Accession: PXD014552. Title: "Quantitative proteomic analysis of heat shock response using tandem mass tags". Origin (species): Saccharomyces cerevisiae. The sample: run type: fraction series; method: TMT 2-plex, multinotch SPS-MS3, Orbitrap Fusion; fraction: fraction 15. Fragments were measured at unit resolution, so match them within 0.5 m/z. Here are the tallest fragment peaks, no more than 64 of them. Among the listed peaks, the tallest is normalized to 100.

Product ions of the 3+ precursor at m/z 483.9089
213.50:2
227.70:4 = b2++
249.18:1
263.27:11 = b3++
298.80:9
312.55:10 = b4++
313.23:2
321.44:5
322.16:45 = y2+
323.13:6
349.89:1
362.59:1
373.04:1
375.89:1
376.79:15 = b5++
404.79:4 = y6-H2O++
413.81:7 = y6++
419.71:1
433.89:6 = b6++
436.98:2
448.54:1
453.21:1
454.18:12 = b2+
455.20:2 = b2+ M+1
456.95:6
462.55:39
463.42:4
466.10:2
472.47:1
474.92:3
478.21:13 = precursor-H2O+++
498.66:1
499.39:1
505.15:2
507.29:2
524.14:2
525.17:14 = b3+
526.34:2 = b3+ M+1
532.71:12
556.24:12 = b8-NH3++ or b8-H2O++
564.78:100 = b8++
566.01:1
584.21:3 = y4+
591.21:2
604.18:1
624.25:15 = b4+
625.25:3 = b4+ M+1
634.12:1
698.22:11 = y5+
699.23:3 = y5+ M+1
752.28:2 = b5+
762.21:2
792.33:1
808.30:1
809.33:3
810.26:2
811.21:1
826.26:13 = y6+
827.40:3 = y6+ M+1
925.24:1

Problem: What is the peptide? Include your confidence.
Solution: (+229.16)-SHAVQNM(+15.99)DFR
ID confidence: almost certain

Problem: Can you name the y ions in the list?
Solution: y2, y4, y5 and y6.

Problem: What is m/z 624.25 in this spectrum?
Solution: m/z 624.25 is b4+: the first 4 residues (SHAV), charge 1+.

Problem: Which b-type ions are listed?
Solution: b2, b3, b4, b5, b6 and b8.

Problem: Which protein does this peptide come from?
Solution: Cell membrane protein YLR413W (YLR413W, Q06689), residues 477 to 486.